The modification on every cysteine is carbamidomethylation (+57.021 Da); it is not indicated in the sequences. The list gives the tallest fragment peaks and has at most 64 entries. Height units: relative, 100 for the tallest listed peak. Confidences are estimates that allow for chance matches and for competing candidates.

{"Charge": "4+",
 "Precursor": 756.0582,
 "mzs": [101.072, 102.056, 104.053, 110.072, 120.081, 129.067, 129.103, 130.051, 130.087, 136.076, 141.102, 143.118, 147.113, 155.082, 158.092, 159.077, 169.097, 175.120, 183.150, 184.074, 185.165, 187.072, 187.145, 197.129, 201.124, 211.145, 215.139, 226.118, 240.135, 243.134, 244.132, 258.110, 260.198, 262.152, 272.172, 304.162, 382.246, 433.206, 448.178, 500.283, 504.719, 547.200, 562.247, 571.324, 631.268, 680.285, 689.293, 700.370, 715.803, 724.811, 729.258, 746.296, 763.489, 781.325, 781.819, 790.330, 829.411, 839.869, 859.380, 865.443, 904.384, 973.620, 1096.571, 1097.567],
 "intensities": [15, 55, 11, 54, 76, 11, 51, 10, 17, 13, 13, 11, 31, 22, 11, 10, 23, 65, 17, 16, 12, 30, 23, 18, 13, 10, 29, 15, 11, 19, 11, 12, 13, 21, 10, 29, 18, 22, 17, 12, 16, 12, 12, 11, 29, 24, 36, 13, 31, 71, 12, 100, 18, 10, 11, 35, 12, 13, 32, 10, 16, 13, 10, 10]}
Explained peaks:
175.120,y1 +R
304.162,y2 +E
433.206,y3 +E
562.247,y4 +E
243.134,b2 +EL
689.293,b11++
724.811,b12++ +A
790.330,b13++ +M
839.869,b14++ +V
904.384,b15++ +E
158.092,y1-NH3
631.268,y5-H3PO4
746.296,y6-H3PO4
859.380,y7-H3PO4
680.285,b11-H2O++
715.803,b12-H2O++
781.325,b13-H2O++
781.819,b13-NH3++
102.056,a1
215.139,a2
129.067,internal AG
159.077,internal DA-CO
187.072,internal DA
258.110,internal EQ
101.072,Imm-Q
104.053,Imm-M
110.072,Imm-H
Potential peptides: {"ELLHDEQEMHDAMVEAGEIDS[+79.9663]EEER": "99%"}
PTMs: phosphorylation on S21; Precursor error: -0.5 ppm; Order not shown by the fragments: E1-L2, L3-D11, A16-S21

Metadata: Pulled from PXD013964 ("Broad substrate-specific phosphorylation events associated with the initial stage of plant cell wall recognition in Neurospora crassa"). Organism(s): Neurospora crassa. Conditions of this sample: strain: FGSC 2489; genotype: wild type; medium: Vogel's salts, pre-grown on 2% sucrose; treatment: D-xylose; dose: 2 mM; time: 2 minute; extract: IMAC phosphopeptide enrichment. Spectra from Q Exactive.